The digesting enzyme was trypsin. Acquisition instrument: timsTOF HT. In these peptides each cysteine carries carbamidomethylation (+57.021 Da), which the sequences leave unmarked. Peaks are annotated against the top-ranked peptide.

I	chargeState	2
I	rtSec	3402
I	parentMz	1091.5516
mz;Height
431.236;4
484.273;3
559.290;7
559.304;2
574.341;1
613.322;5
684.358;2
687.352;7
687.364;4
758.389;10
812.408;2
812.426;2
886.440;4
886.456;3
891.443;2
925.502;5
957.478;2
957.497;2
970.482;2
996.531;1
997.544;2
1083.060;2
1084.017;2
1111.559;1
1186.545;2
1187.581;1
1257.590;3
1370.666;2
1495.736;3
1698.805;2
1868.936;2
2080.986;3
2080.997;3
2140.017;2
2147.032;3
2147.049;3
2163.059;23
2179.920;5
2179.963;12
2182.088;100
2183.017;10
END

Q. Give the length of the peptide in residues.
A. Peptide length = 21 residues.

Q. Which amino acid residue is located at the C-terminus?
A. R (arginine).

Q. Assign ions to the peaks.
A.
431.236	y3 +QQR
559.290	y4 +Q
687.352	y6 +GA
758.389	y7 +A
886.456	y8 +Q
957.478	y9 +A
1186.545	y11 +DN
1257.590	y12 +A
1370.666	y13 +L
1698.805	y16 +EAQ
1868.936	y18 +AV
970.482	y19²⁺ +A
484.273	b5
613.322	b6 +E
684.358	b7 +A
812.408	b8 +Q
925.502	b9 +L
996.531	b10 +A
1111.559	b11 +D
1495.736	b15
2182.088	parent

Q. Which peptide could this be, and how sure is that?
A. EIAAVEAQLADNAQAGAQQQR (very high)